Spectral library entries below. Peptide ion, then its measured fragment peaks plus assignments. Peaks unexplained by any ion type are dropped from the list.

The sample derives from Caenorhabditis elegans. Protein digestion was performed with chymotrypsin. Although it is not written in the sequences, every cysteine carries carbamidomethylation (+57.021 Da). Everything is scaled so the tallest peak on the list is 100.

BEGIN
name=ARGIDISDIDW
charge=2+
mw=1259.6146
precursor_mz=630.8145
m/z;INTENSITY;annotation
159.092;11;imm. W
201.123;3;int IS
203.066;2;int SD
205.097;21;y1
211.119;2;b2-NH3
228.146;3;b2
229.118;4;int ID
302.114;7;y2-H2O
316.151;2;int DIS
320.125;21;y2
370.257;2;a4
398.252;2;b4
431.177;2;int DISD
496.254;2;b5-NH3
513.279;27;b5
621.810;2;precursor-H2O²⁺
626.362;7;b6
685.401;2;a7
695.382;2;b7-H2O
713.394;4;b7
810.415;3;b8-H2O
828.423;100;b8
913.512;2;a9
941.506;7;b9
1038.523;2;b10-H2O
1056.533;42;b10
END
P(correct): 99%

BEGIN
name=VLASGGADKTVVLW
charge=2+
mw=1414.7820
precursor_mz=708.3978
m/z;INTENSITY;annotation
159.092;14;imm. W
185.165;100;a2
201.124;5;int TV
205.097;78;y1
213.160;95;b2
244.129;8;int DK
284.197;17;b3
300.192;5;int TVV
301.115;5;int GGAD
315.167;4;int ADK
318.181;46;y2
428.287;7;int KTVV
799.432;11;b9
872.482;4;a10
882.468;25;b10-H2O
900.479;45;b10
971.551;8;a11
981.537;30;b11-H2O
999.546;64;b11
1045.568;5;y10
1080.600;7;b12-H2O
1098.614;34;b12
1132.602;7;y11
1203.636;9;y12
1211.700;5;b13
END
P(correct): 99%